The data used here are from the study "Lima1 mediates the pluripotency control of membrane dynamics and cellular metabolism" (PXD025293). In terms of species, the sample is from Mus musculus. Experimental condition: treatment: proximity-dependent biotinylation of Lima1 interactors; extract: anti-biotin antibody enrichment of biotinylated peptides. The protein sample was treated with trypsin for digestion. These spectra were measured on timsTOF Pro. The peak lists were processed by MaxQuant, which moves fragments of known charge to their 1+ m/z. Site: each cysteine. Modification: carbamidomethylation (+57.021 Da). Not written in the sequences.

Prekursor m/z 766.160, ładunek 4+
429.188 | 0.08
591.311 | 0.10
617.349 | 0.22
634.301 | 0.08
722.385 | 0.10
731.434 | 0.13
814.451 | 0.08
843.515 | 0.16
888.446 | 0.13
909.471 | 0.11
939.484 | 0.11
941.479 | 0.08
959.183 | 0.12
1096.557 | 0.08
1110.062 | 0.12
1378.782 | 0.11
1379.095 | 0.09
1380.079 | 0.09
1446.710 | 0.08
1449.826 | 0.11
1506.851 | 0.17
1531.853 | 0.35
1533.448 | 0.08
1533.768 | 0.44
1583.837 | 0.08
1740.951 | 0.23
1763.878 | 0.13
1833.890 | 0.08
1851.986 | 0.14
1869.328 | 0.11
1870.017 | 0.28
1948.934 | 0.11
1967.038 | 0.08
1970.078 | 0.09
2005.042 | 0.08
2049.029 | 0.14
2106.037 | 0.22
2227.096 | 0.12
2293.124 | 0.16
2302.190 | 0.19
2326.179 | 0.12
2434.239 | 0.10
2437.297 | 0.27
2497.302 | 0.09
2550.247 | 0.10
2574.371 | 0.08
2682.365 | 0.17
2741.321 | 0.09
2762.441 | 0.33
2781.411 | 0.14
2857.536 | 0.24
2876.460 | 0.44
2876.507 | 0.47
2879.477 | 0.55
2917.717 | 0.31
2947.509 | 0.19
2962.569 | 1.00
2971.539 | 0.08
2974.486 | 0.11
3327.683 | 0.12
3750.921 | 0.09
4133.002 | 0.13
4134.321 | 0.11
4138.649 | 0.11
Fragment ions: 2962.57 -> y27, 2762.44 -> y25, 2437.30 -> y22, 2857.54 -> y26-H2O, 1740.95 -> y16, 617.35 -> y5, 2106.04 -> b20, 1506.85 -> y14, 843.52 -> y7, 2049.03 -> b19, 1851.99 -> y17-NH3, 959.18 -> y26^3, 1110.06 -> b21^2, 1449.83 -> y13, 722.39 -> b7, 2574.37 -> y23, 429.19 -> internal SFGH
Candidate: VSLTSHPVSWVQSFGHEGLGLLLDILEK (90%)
Mods: none; Monoisotopic mass: 3060.6284 Da; Matched intensity: 34%; Source protein: Protein diaphanous homolog 3 (Diaph3, Q9Z207); Precursor neutral mass: 3060.611 Da; Order not fixed by the main ion series: T4-S5, V8-Q12, S13-F14, H16-L19, D24-K28